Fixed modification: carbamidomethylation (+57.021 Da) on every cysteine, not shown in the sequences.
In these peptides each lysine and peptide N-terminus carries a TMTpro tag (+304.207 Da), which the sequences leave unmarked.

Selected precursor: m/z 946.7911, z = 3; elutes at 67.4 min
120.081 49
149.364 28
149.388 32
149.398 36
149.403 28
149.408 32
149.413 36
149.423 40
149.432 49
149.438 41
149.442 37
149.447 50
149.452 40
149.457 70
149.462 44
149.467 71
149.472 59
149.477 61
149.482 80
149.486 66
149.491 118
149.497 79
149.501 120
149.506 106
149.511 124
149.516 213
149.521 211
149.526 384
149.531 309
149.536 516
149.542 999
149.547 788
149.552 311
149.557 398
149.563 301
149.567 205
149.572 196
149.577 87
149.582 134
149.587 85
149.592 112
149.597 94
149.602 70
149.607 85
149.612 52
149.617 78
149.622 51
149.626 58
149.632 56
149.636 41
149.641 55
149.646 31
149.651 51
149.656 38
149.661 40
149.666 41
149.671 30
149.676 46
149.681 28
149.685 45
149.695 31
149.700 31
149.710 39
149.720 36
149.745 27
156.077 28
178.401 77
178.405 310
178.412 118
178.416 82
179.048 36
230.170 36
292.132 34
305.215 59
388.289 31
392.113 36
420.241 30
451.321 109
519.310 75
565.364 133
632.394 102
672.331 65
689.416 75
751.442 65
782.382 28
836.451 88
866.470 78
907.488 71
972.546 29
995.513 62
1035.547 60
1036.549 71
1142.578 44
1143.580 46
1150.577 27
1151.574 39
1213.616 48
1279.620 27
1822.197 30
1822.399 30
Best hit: DVLGM[Oxidation]AQDEM[Oxidation]AQAFEDWNK
Reliability: 90%
Mods: oxidation on M5 and oxidation on M10 | Molecular formula: C110[13C]14H190N26[15N]4O41S2 | Calculated mass: 2837.3497 Da | Bond coverage: 16 of 18 | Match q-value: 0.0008 | Precursor neutral mass: 2837.351 Da
Peak assignments: y2 (565.364), y1 (451.321), b3 (632.394), b5 (836.451), y4 (866.470), b4 (689.416), b2 (519.310), b6 (907.488), b7 M+1 (1036.549), y3 (751.442), y5 (995.513), b7 (1035.547), cleaved tag (305.215), imm(F) (120.081), y7 (1213.616), y6 M+1 (1143.580), y6 (1142.578), b1 (420.241), b9 (1279.620), b8 (1150.577)

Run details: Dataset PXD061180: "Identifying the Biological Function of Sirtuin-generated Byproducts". This one is from Homo sapiens. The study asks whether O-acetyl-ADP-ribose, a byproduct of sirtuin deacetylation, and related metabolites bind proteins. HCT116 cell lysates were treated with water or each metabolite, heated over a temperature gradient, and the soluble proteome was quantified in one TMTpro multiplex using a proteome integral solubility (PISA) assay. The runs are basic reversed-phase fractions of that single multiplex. Digest: trypsin. These are HCD spectra acquired on Orbitrap Fusion Lumos.